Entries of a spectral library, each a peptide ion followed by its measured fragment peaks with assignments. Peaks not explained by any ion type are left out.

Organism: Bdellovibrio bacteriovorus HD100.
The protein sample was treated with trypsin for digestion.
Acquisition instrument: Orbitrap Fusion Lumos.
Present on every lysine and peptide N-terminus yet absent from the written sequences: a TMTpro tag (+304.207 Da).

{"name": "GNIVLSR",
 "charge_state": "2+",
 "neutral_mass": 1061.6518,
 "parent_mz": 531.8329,
 "ions": {"801.513": [24.8, "b5"],"701.430": [8.0, "y6"],"688.430": [74.4, "b4"],"684.401": [7.7, "y6-NH3"],"660.438": [7.9, "a4"],"589.362": [100.0, "b3"],"587.386": [6.9, "y5"],"561.367": [18.0, "a3"],"523.321": [5.5, "prec-NH3²⁺"],"522.827": [22.3, "prec-H2O²⁺"],"476.278": [47.1, "b2"],"474.302": [10.7, "y4"],"375.235": [11.9, "y3"],"362.235": [5.3, "b1"],"358.208": [12.4, "y3-NH3"],"327.202": [4.4, "NIV internal"],"305.213": [3.6, "whole tag"],"262.150": [8.9, "y2"],"245.124": [19.6, "y2-NH3"],"175.119": [49.1, "y1"]}}
Reliability: 99%

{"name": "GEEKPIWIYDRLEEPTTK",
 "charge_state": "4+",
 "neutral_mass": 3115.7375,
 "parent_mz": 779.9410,
 "ions": {"2065.137": [7.6, "y14"],"1392.752": [11.4, "y9"],"1184.147": [15.9, "b14²⁺"],"1119.626": [7.6, "b13²⁺"],"1033.065": [30.8, "y14²⁺"],"1024.070": [6.5, "y14-H2O²⁺"],"879.511": [13.8, "y5"],"834.961": [9.3, "y11²⁺"],"833.150": [15.0, "y15³⁺"],"789.763": [24.1, "b14³⁺"],"750.467": [58.0, "y4"],"666.043": [10.7, "b11³⁺"],"631.884": [36.0, "b6²⁺"],"620.320": [13.7, "b3"],"552.369": [12.3, "y2"],"526.813": [41.6, "b4²⁺"],"451.320": [100.0, "y1"],"305.215": [20.1, "whole tag"]}}
Reliability: 99%